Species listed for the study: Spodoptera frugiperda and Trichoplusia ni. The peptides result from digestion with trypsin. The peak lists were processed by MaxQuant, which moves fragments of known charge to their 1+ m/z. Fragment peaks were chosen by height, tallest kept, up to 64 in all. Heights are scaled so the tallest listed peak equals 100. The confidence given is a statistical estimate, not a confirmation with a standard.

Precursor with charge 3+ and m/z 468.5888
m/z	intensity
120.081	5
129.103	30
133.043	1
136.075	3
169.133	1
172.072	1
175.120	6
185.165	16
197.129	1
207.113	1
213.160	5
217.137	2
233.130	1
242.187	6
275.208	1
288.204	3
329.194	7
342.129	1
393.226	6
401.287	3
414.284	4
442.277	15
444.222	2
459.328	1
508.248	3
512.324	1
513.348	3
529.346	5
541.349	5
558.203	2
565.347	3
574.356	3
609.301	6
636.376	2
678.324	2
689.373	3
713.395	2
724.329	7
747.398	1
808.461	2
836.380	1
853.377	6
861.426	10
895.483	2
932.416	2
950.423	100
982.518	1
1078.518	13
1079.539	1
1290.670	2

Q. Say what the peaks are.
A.
- y8, 950.42
- a2, 185.17
- y9, 1078.52
- y6, 724.33
- y5, 609.30
- int LK, 242.19
- y3, 393.23
- y7, 853.38
- y1, 175.12
- F immonium, 120.08
- b2, 213.16
- y4, 508.25
- y8-H2O, 932.42
- int PEDTD, 558.20
- y11, 1290.67
- int PED, 342.13

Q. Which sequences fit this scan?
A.
* IVLKPEDTDAFR	near certain, 99%

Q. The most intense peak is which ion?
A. What appears at m/z 950.423 is y8, namely the last 8 residues (PEDTDAFR), charge 1+.

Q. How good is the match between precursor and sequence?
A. Error in ppm: -0.8 (calculated m/z 468.5892).